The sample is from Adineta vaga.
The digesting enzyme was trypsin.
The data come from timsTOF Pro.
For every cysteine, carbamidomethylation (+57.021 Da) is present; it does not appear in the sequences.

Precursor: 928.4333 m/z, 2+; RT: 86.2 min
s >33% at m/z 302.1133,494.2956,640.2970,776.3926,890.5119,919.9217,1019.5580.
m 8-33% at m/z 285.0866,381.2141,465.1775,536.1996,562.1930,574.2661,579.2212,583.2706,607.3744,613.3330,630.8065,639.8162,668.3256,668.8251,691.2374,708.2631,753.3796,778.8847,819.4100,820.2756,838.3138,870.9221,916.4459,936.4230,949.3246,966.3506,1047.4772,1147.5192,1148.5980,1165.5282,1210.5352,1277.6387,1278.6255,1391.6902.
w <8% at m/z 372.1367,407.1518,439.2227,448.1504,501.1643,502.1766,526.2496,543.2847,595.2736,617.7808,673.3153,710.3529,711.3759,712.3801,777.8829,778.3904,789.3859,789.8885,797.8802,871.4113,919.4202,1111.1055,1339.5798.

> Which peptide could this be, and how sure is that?
WDYNEEEPWIISFK
ID confidence: 99%

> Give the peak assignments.
381.2141 is y3, 494.2956 is y4, 607.3744 is y5, 890.5119 is y7, 1019.5580 is y8, 1148.5980 is y9, 1277.6387 is y10, 1391.6902 is y11, 777.8829 is y12^2, 302.1133 is b2, 465.1775 is b3, 579.2212 is b4, 708.2631 is b5, 966.3506 is b7, 630.8065 is y10-NH3^2, 562.1930 is b4-NH3, 691.2374 is b5-NH3, 820.2756 is b6-NH3, 949.3246 is b7-NH3, 919.4202 is precursor-H2O^2, 919.9217 is precursor-NH3^2, 502.1766 is NEEE internal, 536.1996 is YNEE internal, 778.3904 is y12^2 M+1